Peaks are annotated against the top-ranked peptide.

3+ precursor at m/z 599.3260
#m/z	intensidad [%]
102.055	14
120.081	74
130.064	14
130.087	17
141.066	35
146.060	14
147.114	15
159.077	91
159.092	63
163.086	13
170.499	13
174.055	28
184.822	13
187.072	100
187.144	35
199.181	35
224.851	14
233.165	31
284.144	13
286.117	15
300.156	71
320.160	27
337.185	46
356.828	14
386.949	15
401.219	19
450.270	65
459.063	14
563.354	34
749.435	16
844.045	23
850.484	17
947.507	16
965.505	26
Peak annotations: y(1) = 147.114 | y(2) = 337.185 | y(3) = 450.270 | y(4) = 563.354 | y(5) = 749.435 | y(6) = 850.484 | y(7) = 965.505 | b(2) = 187.072 | b(3) = 300.156 | y(1)-NH3 = 130.087 | y(2)-NH3 = 320.160 | y(7)-H2O = 947.507 | a(2) = 159.077 | internal-TWL = 401.219 | Imm-E = 102.055 | Imm-F = 120.081 | Imm-W = 159.092
Ranked matches: {"GELLFGTIDTWLIW(kyn)K": "90%"}
PTMs: oxidation to kynurenine on W14; Explained intensity: 68%; Backbone bonds with an ion: 9 of 14; Species: Bacillus subtilis; Neutral mass: 1794.956 Da; Order not fixed by the main ion series: G1-E2, L4-I8

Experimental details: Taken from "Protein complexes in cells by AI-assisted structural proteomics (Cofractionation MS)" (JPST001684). The biological material was derived from Bacillus subtilis subsp. subtilis str. 168. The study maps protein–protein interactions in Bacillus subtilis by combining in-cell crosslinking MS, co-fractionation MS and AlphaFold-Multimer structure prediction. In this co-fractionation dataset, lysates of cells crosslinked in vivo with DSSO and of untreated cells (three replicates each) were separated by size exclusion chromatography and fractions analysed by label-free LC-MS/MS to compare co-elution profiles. Conditions of this sample: strain: 168. Enzyme: trypsin. The mass spectrometer was Q Exactive.